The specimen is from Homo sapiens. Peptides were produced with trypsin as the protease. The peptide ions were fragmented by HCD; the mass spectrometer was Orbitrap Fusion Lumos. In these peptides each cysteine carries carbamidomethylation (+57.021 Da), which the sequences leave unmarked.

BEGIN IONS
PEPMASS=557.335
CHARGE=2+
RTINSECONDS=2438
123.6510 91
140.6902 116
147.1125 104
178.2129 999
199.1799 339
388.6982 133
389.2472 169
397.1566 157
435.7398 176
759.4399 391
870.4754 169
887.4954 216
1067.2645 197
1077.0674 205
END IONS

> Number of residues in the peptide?
8 amino acid residues.

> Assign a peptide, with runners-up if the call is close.
ILQLQEK[GG]K
Probability correct: 98%

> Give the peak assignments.
147.1125 = y1 | 199.1799 = a2 | 389.2472 = y2 | 435.7398 = y6-NH3²⁺ | 759.4399 = y5 | 870.4754 = y6-NH3 | 887.4954 = y6

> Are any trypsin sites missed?
No, none.

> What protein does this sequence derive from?
Transcription termination factor 2 (TTF2, Q9UNY4), residues 1126 to 1133.